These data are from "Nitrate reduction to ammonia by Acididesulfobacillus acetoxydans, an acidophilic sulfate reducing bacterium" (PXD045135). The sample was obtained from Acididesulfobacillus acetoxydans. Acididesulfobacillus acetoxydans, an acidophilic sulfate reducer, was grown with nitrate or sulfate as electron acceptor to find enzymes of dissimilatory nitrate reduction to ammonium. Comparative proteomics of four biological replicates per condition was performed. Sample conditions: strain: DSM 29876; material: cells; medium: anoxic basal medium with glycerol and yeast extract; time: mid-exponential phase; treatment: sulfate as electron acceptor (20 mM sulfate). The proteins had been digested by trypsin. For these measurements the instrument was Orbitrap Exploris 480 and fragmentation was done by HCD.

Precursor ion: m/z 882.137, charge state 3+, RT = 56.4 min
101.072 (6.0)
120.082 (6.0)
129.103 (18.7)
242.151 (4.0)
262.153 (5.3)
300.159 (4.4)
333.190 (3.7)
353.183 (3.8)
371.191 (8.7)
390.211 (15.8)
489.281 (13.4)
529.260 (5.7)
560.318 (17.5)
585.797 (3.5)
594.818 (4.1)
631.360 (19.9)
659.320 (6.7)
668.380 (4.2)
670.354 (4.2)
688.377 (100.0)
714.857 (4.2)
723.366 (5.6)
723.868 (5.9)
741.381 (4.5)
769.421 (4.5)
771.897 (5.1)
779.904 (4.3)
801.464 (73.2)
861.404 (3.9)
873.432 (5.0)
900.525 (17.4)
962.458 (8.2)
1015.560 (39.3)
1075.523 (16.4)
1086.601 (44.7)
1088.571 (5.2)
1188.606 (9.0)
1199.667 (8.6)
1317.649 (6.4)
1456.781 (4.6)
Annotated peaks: immonium Q = 101.072 | immonium F = 120.082 | internal QL = 242.151 | y2 = 262.153 | internal LAD = 300.159 | y3 = 333.190 | y4 = 390.211 | y5 = 489.281 | b10-18(2+) = 529.260 | y6 = 560.318 | b11-18(2+) = 585.797 | b11(2+) = 594.818 | y7 = 631.360 | b12(2+) = 659.320 | y8-18 = 670.354 | y8 = 688.377 | b13-17(2+) = 714.857 | b13(2+) = 723.366 | b13(2+) iso1 = 723.868 | b14(2+) = 779.904 | y9 = 801.464 | b8 = 861.404 | y10 = 900.525 | b9 = 962.458 | y11 = 1015.560 | b10 = 1075.523 | y12 = 1086.601 | b11 = 1188.606 | y13 = 1199.667 | b12 = 1317.649 | y15 = 1456.781
Candidates, best first:
* GMKGPENFTILEQLADVIGAAVGASR 99%
Mods: none
Chemical formula: C115H190N32O37S
Calculated mass: 2643.3690 Da
Share of listed intensity explained: 89%
Backbone bonds with an ion: 17 of 25
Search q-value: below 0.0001